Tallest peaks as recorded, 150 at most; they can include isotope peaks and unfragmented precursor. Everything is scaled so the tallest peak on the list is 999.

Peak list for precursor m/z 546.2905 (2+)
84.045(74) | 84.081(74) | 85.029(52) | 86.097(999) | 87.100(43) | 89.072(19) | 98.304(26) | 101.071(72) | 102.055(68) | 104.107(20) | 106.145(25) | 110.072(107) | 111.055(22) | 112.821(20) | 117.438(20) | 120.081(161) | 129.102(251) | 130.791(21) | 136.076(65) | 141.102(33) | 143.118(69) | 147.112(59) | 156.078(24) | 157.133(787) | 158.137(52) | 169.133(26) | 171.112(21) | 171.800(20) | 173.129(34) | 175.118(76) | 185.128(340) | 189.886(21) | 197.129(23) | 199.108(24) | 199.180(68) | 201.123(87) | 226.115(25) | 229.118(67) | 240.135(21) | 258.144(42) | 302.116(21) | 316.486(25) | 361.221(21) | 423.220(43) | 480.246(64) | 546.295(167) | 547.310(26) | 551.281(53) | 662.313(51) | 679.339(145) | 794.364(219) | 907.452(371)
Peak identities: 84.045 E-H2O immonium | 84.081 K-NH3 immonium | 86.097 L/I immonium | 87.100 L/I immonium M+1 | 101.071 Q immonium | 102.055 E immonium | 120.081 F immonium | 129.102 y1-H2O | 147.112 y1 | 157.133 a2 | 158.137 a2 M+1 | 185.128 b2 | 201.123 internal LD-CO | 229.118 internal LD | 258.144 y2-H2O | 423.220 y3 | 480.246 y4 | 551.281 y5 | 662.313 y6-NH3 | 679.339 y6 | 794.364 y7 | 907.452 y8
Assignment: AILDQAGFEK (0.99)
Bond coverage: 7 of 9
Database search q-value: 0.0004
Neutral mass: 1090.566 Da
Order taken from the database: A1-I2, F8-E9

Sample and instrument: Sample species: Arabidopsis thaliana. Sample details: material: seedlings; time: 14 days; extract: anti-GFP co-immunoprecipitate. Digest: trypsin. Instrument of acquisition: Q Exactive. Processing: isotope clusters collapsed and converted to charge 1; other peaks left as measured.